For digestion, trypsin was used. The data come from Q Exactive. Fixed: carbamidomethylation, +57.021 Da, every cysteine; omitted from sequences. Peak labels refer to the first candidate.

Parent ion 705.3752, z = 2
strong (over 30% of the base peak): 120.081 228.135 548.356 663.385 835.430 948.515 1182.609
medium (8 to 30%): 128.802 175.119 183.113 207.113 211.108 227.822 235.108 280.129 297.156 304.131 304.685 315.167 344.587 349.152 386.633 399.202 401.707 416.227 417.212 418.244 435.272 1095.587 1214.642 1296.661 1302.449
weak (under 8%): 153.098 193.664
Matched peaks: {"y1+": 175.119, "y3+": 435.272, "y4+": 548.356, "y5+": 663.385, "y7+": 835.430, "y8+": 948.515, "y9+": 1095.587, "y10+": 1182.609, "y11+": 1296.661, "b2+": 228.135, "b3+": 315.167, "y3-NH3+": 418.244, "b2-NH3+": 211.108, "b3-H2O+": 297.156, "internal SF-CO": 207.113, "internal SF": 235.108, "internal NSF": 349.152, "imm. F": 120.081}
ID: LNSFLGDDIFLR
Confidence: 99%
Runners-up: nothing close
Chemical formula: C65H100N16O19; Theoretical neutral mass: 1408.7351 Da; Share of listed intensity explained: 77%; Backbone bonds with an ion: 9 of 11; Measured neutral mass: 1408.736 Da; Order not fixed by the main ion series: G6-D7, F10-L11